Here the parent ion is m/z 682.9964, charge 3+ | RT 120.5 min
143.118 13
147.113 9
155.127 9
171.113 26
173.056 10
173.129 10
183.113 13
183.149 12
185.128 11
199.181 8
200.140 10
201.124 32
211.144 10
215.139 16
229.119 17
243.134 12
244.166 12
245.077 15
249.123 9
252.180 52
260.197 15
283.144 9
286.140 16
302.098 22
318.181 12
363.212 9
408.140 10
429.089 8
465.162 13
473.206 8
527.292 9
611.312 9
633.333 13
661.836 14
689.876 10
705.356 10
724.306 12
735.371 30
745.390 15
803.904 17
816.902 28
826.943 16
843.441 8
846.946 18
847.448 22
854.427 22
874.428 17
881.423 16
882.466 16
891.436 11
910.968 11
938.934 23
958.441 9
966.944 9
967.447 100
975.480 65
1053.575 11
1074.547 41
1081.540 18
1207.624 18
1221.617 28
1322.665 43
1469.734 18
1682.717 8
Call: IGDEYFTFVTEC(nem)K(+8)EPK(+8)
Reliability: 0.99
Mods: N-ethylmaleimide on C12, a heavy SILAC label on K13 and a heavy SILAC label on K16
Chemical formula: C81[13C]12H135N15[15N]4O30S
Backbone bonds with an ion: 13 of 15
From protein: T-complex protein 1 subunit gamma (CCT3, P48605)
Protein positions: 357-372
Species: Drosophila melanogaster
Stretches of unproven order: C12-E14
Ion assignments:
m/z 143.118: a2
m/z 155.127: y1
m/z 171.113: b2
m/z 173.056: int GD
m/z 173.129: int VT-CO
m/z 183.113: int VT-H2O
m/z 201.124: int VT
m/z 245.077: int DE
m/z 249.123: int FT
m/z 252.180: y2
m/z 286.140: b3
m/z 302.098: int GDE
m/z 363.212: y3-H2O
m/z 408.140: int DEY
m/z 465.162: int GDEY
m/z 611.312: y9 2+
m/z 661.836: y10 2+
m/z 735.371: y11 2+
m/z 745.390: y5
m/z 816.902: y12 2+
m/z 874.428: y6
m/z 881.423: y13 2+
m/z 938.934: y14 2+
m/z 967.447: y15 2+
m/z 975.480: y7
m/z 1074.547: y8
m/z 1221.617: y9
m/z 1322.665: y10
m/z 1469.734: y11

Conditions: The material is from Drosophila melanogaster. Digestion protease: trypsin. Instrument used: Q Exactive Plus. Fragmentation used: HCD.